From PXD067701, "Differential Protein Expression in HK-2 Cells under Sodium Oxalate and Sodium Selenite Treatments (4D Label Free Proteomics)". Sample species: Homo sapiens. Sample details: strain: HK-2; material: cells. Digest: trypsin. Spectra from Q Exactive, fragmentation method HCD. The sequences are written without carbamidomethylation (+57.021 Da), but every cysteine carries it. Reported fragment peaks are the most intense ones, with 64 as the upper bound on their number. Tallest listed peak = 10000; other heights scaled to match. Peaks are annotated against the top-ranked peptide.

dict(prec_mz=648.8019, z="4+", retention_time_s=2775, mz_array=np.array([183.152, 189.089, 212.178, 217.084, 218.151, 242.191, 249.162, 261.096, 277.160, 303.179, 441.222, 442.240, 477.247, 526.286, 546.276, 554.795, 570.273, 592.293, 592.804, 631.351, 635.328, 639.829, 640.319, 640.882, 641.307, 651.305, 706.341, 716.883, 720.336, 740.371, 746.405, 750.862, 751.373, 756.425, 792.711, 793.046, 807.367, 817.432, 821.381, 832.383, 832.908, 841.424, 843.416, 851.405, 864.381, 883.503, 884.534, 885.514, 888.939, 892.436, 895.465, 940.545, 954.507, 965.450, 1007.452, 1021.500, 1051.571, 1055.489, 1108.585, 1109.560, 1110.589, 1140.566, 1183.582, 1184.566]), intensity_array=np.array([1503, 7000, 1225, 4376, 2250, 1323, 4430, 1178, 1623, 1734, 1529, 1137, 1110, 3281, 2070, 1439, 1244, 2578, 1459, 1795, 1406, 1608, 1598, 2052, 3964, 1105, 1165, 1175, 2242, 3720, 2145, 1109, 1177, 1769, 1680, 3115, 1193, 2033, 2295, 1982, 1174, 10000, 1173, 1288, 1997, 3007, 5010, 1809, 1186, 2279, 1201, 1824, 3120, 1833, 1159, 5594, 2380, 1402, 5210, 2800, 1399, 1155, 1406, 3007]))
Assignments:
218.151 y2 +AK
746.405 y7
442.240 y8^2+ +H
954.507 y9 +A
1140.566 y11 +DA
750.862 y14^2+ +SLC
832.383 y15^2+ +Y
888.939 y16^2+ +L
792.711 y21^3+
217.084 b2 +SE
189.089 a2
793.046 y21^3+ isotope
Peptide call: SEMEMAHLYSLCDAAHAQTEVAK
Estimated probability: 90%
Molecular formula: C108H170N30O38S3
Monoisotopic mass: 2591.1454 Da
Precursor mass error: +12.7 ppm
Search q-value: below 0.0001
Source protein: Mitochondrial import receptor subunit TOM70 (TOMM70, O94826)
Position in protein: 577-599
Taxon: Homo sapiens
Measured neutral mass: 2591.178 Da
Order not fixed by the main ion series: S1-E2, M3-H7, S10-C12, D13-A14, A17-V21, A22-K23